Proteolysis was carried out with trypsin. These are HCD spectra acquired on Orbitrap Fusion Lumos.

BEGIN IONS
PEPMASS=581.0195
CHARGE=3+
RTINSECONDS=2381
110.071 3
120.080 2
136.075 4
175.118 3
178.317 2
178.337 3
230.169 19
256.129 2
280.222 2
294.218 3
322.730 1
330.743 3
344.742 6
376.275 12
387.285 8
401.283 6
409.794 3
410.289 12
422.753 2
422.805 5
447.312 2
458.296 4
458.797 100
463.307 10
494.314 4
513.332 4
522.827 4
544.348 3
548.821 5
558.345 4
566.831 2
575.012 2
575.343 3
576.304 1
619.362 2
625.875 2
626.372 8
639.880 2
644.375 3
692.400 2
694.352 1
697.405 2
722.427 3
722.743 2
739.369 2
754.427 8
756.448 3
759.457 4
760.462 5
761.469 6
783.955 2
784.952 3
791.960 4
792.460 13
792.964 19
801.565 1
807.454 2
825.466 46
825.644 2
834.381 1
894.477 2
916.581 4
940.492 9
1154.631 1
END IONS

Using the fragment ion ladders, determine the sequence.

A neutral mass of 1740.037 Da follows from the precursor at m/z 581.0195 with charge 3+.

y fragments, read from the C-terminus, starting with one water and one proton (19.018):
y1 376.275: +357.257 = K(+229.16)
y2 463.307: +87.032 = S
y3 626.372: +163.065 = Y
y4 697.405: +71.033 = A
y5 754.427: +57.022 = G
y6 825.466: +71.039 = A
y7 940.492: +115.026 = tentatively D
y9 1154.631: +214.139 = tentatively L/I + T, order unknown
From the final y ion to the full peptide (MH+): 586.41 = K(+229.16) with the terminal +229.16

From a start of one proton (1.007), the b ions read from the N-terminal end:
b? 801.565: +800.558 = residues not identified by this step
b? 916.581: +115.016 = tentatively D

These singly charged ions give only part of the sequence: [TMT6plex]-K[TMT6plex](214.139 Da)(115.016 Da)AGAYSK[TMT6plex].

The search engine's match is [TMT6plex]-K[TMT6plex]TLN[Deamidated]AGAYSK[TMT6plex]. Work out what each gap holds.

The gap of 214.139 is TL, calculated 214.132.
The gap of 115.016 is N[Deamidated], calculated 115.027.
Its calculated mass is 1740.039 Da, and the precursor gives 1740.037.

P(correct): 99%
Peaks accounted for: b4++ 458.80; y6 825.47; intact tag 230.17; y1 376.28; y2 463.31; y7 940.49; y3 626.37; y5 754.43; b3++ 401.28; b2++ 344.74; b6++ 522.83; b4 916.58; immonium Y 136.08; b7++ 558.35; b5++ 494.31; precursor-NH3+++ 575.34; b1++ 294.22; b8++ 639.88; y4 697.41; precursor-H2O+++ 575.01; y6-H2O 807.45; y9 1154.63; b3 801.57